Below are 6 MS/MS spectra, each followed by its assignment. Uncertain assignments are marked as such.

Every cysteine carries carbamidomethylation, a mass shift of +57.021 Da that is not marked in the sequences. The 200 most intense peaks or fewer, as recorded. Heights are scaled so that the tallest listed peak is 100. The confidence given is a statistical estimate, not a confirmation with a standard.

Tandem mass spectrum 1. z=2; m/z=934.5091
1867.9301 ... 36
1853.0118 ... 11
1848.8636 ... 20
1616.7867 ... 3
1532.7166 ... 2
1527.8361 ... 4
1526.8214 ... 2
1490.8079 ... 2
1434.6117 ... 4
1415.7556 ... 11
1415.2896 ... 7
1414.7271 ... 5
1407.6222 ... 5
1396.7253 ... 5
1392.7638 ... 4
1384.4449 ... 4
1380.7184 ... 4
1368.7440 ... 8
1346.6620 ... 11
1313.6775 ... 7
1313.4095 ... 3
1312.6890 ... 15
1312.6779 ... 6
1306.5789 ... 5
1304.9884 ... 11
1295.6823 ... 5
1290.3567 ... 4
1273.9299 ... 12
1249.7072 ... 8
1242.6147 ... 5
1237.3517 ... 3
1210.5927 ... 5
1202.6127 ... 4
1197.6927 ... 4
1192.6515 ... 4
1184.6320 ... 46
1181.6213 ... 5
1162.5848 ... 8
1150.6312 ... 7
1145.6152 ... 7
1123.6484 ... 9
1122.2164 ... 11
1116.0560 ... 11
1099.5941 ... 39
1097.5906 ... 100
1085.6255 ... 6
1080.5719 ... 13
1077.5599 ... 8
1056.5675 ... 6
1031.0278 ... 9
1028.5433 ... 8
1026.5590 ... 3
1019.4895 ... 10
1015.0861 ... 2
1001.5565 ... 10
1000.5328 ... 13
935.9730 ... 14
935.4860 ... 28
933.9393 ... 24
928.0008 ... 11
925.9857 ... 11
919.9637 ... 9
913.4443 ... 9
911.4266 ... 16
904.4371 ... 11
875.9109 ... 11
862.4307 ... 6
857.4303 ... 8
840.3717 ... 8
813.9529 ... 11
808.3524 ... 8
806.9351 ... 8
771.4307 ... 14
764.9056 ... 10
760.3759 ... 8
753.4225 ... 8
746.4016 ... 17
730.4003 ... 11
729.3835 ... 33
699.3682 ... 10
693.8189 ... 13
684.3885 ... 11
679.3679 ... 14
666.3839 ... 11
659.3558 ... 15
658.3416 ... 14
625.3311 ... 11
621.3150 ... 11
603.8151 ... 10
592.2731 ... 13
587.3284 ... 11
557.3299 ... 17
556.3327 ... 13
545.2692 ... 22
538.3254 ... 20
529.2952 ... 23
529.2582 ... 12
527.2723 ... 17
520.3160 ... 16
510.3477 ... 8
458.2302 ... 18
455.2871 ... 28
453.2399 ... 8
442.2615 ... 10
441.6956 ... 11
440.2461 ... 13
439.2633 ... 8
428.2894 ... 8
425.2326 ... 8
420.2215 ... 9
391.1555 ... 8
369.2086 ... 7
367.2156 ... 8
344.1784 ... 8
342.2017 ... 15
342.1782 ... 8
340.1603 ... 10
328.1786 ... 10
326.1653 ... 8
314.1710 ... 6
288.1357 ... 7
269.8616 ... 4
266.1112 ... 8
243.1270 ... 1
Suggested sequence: IVELTSQLQLADSKSVH (prob. 40%); else IVELTQSLQLADSKSVH (prob. 20%)
These differ by one swap of neighbours.
Peak labels under the best match: y10 at 1097.59; b4 at 455.29; b5-18 at 538.33; y12 at 1312.69; b3 at 342.20; b7 at 771.43; b5 at 556.33; y10-17 at 1080.57; precursor-17^2 at 925.99; y8-17^2 at 420.22; y3 at 342.18; y4-17 at 453.24; b7-18 at 753.42; y12-17 at 1295.68; y13-17 at 1396.73; b14 isotope at 1527.84; b13-18 at 1380.72; b14 at 1526.82

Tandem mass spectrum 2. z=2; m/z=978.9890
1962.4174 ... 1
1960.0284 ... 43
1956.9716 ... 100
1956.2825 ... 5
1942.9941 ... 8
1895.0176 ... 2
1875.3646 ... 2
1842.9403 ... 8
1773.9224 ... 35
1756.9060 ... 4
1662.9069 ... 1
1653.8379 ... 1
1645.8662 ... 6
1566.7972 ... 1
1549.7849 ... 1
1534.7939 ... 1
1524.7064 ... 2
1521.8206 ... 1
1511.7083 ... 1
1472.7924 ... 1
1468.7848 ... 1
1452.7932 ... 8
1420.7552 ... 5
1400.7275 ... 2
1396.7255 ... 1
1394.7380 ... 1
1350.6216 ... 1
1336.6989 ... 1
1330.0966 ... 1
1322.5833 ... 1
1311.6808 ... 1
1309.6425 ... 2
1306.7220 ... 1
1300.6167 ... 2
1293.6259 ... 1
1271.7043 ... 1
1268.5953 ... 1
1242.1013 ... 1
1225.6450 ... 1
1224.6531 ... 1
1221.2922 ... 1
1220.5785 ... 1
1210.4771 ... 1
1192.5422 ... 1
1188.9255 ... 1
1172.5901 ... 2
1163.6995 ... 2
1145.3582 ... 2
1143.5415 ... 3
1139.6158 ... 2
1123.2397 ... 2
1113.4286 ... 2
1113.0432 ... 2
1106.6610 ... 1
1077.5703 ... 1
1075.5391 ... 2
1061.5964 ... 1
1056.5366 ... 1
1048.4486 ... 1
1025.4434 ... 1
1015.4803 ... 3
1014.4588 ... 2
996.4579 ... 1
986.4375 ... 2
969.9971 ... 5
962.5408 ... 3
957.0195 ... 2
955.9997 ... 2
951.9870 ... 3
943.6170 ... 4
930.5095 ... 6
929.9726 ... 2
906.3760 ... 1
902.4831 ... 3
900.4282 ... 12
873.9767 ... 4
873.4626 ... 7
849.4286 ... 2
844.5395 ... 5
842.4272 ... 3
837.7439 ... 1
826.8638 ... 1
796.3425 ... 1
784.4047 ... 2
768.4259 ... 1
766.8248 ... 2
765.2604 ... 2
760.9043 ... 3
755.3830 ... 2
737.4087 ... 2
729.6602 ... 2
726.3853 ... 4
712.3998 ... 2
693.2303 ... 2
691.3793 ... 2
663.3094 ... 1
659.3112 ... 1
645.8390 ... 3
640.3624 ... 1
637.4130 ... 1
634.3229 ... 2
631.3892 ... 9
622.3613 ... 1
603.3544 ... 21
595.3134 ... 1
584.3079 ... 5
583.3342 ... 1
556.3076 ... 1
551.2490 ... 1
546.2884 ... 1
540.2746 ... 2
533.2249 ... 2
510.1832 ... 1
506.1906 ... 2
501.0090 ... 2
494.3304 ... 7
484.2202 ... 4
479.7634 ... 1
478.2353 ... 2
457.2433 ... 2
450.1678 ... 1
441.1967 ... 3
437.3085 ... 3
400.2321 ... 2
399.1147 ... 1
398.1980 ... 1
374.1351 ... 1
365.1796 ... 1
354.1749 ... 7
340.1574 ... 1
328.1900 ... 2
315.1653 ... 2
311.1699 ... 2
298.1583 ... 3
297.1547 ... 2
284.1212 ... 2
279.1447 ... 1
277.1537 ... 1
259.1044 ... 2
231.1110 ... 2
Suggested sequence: unidentified

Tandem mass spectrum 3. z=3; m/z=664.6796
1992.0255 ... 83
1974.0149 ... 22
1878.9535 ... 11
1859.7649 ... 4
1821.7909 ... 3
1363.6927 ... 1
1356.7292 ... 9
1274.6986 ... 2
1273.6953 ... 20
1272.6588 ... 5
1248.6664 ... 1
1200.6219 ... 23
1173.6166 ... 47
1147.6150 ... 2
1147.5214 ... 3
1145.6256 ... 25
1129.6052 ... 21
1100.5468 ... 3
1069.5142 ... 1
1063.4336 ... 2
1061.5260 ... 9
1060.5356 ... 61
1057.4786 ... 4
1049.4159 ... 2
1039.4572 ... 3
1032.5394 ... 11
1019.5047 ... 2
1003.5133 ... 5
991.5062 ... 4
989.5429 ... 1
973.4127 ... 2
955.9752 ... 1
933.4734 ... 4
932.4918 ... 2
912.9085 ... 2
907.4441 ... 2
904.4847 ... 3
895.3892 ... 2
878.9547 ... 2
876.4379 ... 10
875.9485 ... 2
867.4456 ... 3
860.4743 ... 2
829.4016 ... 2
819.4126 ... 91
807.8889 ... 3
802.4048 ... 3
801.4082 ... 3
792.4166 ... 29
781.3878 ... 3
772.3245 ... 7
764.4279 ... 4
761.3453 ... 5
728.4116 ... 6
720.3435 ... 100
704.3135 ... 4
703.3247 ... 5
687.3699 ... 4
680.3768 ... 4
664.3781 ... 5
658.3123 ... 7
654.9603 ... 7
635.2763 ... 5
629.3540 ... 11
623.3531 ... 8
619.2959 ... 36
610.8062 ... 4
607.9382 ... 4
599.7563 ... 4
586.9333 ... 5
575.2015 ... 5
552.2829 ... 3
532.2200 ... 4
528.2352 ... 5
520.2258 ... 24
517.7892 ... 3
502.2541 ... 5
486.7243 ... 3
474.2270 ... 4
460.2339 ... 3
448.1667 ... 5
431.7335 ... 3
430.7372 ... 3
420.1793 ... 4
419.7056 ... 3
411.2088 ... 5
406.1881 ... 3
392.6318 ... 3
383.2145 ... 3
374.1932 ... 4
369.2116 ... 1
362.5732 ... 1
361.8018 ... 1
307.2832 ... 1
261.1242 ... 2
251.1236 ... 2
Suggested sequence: IQIHHYPNGIVTVNCAR (prob. 99%)
Peak labels: y6 at 720.34; y7 at 819.41; precursor at 1992.03; b9 at 1060.54; b10 at 1173.62; y5 at 619.30; b6 at 792.42; a10 at 1145.63; y4 at 520.23; y11 at 1200.62; b5 at 629.35; y16 at 1878.95; a9 at 1032.54; b12-17 at 1356.73; y6-17 at 703.32; b8 at 1003.51; b8^2 at 502.25; b12^2 at 687.37; y7-18 isotope at 802.40; y3 at 406.19; y7-18 at 801.41; y15-17^2 at 867.45; y10^2 at 552.28; y8 at 932.49; y15^2 at 875.95; internal YP at 261.12; y12 at 1363.69

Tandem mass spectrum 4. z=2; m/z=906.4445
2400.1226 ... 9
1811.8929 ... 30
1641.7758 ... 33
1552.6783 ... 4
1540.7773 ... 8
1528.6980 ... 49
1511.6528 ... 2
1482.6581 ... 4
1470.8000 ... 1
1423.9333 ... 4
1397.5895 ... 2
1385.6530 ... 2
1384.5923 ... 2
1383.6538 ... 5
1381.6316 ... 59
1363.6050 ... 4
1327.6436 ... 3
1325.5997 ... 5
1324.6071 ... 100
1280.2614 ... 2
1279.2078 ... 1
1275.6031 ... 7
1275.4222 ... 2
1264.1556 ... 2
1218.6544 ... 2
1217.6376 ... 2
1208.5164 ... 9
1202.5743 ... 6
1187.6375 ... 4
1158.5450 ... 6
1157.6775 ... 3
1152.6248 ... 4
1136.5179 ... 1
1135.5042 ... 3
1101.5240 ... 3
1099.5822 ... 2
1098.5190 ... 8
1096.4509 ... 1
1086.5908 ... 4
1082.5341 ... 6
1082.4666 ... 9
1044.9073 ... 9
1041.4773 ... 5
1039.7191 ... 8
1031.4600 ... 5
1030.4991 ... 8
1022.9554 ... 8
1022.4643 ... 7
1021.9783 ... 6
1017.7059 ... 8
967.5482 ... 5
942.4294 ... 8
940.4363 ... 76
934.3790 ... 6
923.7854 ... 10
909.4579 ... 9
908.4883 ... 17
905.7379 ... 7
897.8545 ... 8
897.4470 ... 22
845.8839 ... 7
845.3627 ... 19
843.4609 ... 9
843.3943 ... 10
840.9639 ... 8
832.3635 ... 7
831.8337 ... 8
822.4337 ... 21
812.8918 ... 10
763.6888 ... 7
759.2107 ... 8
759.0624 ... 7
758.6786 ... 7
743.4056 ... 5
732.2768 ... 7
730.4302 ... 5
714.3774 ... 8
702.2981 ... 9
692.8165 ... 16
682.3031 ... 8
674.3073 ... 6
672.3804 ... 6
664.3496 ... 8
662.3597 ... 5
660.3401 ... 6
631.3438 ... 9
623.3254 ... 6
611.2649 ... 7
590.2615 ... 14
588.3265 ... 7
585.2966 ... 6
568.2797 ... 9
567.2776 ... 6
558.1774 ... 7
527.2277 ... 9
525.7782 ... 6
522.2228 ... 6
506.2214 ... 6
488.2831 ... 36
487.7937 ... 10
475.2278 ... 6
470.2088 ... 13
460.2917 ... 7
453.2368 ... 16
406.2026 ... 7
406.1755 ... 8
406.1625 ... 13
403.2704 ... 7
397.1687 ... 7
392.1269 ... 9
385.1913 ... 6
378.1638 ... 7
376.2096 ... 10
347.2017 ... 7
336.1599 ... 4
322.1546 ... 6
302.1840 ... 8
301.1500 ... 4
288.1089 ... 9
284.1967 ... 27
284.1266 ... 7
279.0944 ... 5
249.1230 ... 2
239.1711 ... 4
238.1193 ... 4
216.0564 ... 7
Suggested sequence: AVIFGPEGTPFEDGTFK (prob. 99%)
Peak labels: y12 at 1324.61; y8 at 940.44; y13 at 1381.63; y14 at 1528.70; b5 at 488.28; y15 at 1641.78; precursor at 1811.89; b3 at 284.20; precursor-18^2 at 897.45; y15-17^2 at 812.89; y7 at 843.39; y10 at 1098.52; b7 at 714.38; y13-18^2 at 682.30; internal GPE at 284.13; a5 at 460.29; y5 at 567.28; y9 at 1041.48; y12 isotope at 1325.60; y13-18 at 1363.61; internal TF at 249.12; y14-17 at 1511.65

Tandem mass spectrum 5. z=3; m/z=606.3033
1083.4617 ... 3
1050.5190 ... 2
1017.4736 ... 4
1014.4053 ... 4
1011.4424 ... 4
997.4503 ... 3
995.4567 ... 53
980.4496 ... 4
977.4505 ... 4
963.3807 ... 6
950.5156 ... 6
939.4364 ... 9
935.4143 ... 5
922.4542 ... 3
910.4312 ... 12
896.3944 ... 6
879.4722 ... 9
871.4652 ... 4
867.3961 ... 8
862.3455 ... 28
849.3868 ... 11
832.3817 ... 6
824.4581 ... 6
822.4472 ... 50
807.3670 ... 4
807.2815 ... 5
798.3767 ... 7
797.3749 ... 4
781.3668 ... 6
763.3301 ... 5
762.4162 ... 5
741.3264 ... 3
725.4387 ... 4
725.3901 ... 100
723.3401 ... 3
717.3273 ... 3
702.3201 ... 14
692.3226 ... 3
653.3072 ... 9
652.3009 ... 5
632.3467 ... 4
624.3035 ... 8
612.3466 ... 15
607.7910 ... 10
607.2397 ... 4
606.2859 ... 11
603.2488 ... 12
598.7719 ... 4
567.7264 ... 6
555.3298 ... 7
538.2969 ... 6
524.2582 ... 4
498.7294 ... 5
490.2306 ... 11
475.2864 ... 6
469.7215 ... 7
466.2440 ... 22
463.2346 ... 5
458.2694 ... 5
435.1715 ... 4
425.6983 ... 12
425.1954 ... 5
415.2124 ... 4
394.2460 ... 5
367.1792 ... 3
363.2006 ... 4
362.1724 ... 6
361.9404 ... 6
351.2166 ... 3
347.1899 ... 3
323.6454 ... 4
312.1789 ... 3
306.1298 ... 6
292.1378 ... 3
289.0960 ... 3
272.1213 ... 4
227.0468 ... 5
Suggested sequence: none found

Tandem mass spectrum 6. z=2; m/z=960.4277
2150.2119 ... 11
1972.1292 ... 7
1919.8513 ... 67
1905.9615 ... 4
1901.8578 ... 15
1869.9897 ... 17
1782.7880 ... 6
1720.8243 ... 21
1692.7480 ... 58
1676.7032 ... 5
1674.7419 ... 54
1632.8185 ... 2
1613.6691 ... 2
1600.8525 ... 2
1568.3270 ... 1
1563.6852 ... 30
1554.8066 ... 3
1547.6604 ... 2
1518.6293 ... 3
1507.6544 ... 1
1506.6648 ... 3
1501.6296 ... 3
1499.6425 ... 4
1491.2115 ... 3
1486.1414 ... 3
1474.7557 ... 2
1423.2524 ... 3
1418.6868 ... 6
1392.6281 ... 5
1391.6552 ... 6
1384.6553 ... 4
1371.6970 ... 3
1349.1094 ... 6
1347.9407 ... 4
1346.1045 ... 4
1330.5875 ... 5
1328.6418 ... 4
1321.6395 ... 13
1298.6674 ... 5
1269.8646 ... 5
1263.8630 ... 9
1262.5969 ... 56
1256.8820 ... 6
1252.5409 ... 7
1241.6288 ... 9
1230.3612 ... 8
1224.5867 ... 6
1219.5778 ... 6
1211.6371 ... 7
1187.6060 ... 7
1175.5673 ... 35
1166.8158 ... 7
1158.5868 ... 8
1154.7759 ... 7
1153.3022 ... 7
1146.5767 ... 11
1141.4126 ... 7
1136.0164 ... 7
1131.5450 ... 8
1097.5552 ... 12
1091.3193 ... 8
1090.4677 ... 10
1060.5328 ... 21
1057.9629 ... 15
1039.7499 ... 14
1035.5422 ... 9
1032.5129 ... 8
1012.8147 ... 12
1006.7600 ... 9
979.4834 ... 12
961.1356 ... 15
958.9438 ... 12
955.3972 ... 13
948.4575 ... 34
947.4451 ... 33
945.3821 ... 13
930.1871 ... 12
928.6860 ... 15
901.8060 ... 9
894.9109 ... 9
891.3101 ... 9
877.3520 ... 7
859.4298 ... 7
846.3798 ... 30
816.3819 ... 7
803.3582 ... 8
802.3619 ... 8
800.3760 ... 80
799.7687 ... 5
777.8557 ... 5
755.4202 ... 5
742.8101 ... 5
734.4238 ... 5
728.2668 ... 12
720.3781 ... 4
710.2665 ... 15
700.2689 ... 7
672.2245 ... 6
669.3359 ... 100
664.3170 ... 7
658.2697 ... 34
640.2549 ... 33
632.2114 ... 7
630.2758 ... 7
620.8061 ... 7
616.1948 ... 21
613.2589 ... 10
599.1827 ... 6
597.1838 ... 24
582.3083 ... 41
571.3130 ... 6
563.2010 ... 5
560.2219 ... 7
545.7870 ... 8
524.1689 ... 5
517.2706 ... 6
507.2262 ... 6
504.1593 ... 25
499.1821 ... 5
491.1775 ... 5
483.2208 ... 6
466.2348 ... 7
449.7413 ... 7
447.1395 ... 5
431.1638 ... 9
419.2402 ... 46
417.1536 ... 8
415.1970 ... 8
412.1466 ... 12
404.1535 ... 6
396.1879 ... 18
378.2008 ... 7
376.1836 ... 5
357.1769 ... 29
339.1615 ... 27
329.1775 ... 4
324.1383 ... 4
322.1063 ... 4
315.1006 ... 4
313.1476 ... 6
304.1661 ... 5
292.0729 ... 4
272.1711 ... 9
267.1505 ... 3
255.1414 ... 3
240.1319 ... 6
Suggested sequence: EVQGN(deam)ESDLFMSYFPR (prob. 95%)
Peak labels: y5 at 669.34; y6 at 800.38; precursor at 1919.85; y10 at 1262.60; y14-17 at 1674.74; y3 at 419.24; y4 at 582.31; y9 at 1175.57; b6 at 658.27; b6-18 at 640.25; y7 at 947.45; y14^2 at 846.38; y13 at 1563.69; b3 at 357.18; b3-18 at 339.16; y8 at 1060.53; b4-18 at 396.19; b9-18 at 955.40; b7-17 at 728.27; y2 at 272.17; a6 at 630.28; y11 at 1391.66; internal DLFM at 507.23; internal N(deam)ESD at 447.14; a3 at 329.18; b13 at 1501.63; y12 at 1506.66; y2-17 at 255.14

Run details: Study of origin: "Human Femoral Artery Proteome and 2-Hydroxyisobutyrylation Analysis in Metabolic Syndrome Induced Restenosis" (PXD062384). The sample was prepared from Homo sapiens. Cleavage enzyme: trypsin. The instrument in this experiment was timsTOF Pro. The software merged each recognised isotope cluster into one peak at charge 1.